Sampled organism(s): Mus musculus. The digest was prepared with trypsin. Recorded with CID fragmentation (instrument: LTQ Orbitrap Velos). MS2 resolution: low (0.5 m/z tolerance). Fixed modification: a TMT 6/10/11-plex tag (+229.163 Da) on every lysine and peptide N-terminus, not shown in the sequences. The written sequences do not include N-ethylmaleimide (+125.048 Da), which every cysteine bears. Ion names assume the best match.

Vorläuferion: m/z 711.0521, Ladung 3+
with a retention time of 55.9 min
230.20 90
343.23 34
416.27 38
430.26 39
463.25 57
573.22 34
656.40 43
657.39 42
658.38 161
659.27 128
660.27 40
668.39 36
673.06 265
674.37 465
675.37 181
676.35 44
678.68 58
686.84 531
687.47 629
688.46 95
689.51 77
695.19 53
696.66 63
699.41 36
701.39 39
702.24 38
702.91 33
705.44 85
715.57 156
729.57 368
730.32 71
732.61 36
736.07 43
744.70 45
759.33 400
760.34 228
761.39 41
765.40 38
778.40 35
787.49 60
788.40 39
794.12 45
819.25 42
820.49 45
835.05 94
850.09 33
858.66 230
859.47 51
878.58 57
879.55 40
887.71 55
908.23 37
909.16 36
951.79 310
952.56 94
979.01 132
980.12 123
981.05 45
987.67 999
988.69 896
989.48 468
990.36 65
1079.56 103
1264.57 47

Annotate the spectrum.
y2 at 463.25, y4 at 674.37, y5 at 787.49, y7++ at 686.84, y8++ at 744.70, y9++ at 858.66, b1 at 416.27, b3 at 759.33, b4 at 987.67, b5++ at 673.06, b6++ at 729.57, b8++ at 835.05, b9++ at 878.58, y4-H2O at 656.40, precursor-H2O+++ at 705.44, y4 M+1 at 675.37, b3 M+1 at 760.34, y5 M+1 at 788.40

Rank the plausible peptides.
WCDCKLPNSK
P(correct): 99%
Next best: none close

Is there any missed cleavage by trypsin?
Missed cleavage count: 1; located after K5.